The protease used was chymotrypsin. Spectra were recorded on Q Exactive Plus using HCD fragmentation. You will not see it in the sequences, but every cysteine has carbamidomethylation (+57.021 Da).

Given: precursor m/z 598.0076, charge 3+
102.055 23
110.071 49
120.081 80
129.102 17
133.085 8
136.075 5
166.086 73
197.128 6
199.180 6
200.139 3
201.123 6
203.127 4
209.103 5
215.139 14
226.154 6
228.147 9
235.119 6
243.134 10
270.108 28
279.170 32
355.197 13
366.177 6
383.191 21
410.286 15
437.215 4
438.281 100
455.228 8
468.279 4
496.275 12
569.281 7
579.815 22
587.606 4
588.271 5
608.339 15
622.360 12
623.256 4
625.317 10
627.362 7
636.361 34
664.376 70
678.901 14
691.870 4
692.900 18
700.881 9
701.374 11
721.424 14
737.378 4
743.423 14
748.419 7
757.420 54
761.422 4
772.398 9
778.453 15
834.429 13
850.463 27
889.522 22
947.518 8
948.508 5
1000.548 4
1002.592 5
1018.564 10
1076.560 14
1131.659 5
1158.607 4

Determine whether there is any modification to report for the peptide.
No modification to report.

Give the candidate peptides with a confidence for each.
RAPIPEPKPGDLIEIF
Confidence: good

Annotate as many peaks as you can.
102.055 -> imm E; 120.081 -> imm F; 166.086 -> y1; 215.139 -> int. IE-CO; 226.154 -> int. PK; 228.147 -> b2; 243.134 -> int. IE; 270.108 -> int. PGD; 279.170 -> y2; 355.197 -> int. EPK; 383.191 -> int. PGDL; 410.286 -> a4; 438.281 -> b4; 496.275 -> int. PGDLI; 579.815 -> b11++; 608.339 -> int. PKPGDL; 625.317 -> int. PGDLIE; 636.361 -> b12++; 664.376 -> b6; 692.900 -> b13++; 743.423 -> b7-H2O; 748.419 -> b14-H2O++; 757.420 -> b14++; 761.422 -> b7; 889.522 -> b8

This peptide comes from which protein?
Phospholipase A and acyltransferase 3 (PLAAT3, P53816), residues 2 to 17.

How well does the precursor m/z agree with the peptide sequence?
theoretical_mz=598.0050; error=+4.4 ppm.

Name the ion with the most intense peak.
The ion b4 accounts for m/z 438.281: the first 4 residues (RAPI), charge 1+.